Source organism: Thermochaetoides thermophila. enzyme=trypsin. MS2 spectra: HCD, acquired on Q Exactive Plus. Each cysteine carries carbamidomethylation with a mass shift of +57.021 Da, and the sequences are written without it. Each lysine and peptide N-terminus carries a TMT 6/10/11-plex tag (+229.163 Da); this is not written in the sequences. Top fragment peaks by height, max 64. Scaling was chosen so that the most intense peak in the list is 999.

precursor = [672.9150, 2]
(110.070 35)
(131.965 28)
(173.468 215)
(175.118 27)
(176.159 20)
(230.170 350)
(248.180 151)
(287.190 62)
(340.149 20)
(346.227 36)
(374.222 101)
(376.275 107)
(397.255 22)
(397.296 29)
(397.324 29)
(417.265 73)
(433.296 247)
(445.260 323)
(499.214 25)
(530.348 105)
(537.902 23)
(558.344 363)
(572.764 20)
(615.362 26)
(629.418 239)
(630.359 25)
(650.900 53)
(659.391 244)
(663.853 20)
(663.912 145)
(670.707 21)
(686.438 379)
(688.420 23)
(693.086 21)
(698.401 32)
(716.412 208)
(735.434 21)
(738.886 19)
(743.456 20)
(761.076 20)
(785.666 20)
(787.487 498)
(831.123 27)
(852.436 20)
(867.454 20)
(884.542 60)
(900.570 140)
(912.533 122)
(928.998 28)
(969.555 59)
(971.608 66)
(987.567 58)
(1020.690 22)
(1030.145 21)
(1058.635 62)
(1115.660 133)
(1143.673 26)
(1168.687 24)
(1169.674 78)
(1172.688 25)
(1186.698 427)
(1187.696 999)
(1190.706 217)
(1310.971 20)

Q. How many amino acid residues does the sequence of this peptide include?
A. Residues: 10.

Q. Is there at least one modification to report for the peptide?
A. No, none.

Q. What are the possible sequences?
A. GSAITGPVGK
Confidence: very strong, 99%

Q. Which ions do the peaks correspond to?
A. 230.170 [intact tag], 287.190 [b(1)], 346.227 [a(2)], 374.222 [b(2)], 376.275 [y(1)], 417.265 [a(3)], 433.296 [y(2)], 445.260 [b(3)], 530.348 [a(4)], 558.344 [b(4)], 629.418 [y(4)], 659.391 [b(5)], 663.912 [precursor-H2O 2+], 686.438 [y(5)], 688.420 [a(6)], 698.401 [b(6)-H2O], 716.412 [b(6)], 787.487 [y(6)], 884.542 [a(8)], 900.570 [y(7)], 912.533 [b(8)], 969.555 [b(9)], 971.608 [y(8)], 1058.635 [y(9)]

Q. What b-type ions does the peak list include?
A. b1, b2, b3, b4, b5, b6, b8 and b9.

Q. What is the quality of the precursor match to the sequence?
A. The m/z calculates to 672.9162, so the error is -1.8 ppm.

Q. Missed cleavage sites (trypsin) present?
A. The peptide contains none.